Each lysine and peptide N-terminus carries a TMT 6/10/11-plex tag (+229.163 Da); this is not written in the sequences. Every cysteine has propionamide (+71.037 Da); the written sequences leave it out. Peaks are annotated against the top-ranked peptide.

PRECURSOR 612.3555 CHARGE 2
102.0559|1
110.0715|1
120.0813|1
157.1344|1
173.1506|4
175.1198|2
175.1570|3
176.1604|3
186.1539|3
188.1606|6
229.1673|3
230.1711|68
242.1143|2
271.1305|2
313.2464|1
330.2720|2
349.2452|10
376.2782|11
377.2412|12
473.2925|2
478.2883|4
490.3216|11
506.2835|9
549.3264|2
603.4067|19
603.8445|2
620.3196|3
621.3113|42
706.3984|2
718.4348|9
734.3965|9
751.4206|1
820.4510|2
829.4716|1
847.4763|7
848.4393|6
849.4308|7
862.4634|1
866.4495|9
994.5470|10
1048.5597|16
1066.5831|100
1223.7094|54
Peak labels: y1 +R at 175.1198, y5 at 621.3113, y6 +L at 734.3965, y7 +L at 847.4763, b1 +F at 377.2412, b2 +L at 490.3216, b3 +L at 603.4067, a1 at 349.2452, p-NH3²⁺ at 603.8445, p at 1223.7094, imm. F at 120.0813, whole tag at 230.1711
First choice: FLLGYQ(+0.98)PR, 50%
Neutral mass: 1222.696 Da

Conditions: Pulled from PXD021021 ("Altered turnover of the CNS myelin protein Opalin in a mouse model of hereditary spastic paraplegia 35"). The sample was obtained from Mus musculus. The sample: material: brain myelin; mixed conditions: wild type and FA2H knockout at 6, 13 and 17 months. Enzyme used for proteolysis: trypsin. Spectrometer: LTQ Orbitrap Velos. Fragments with a clear isotope pattern were recalculated as singly charged ions.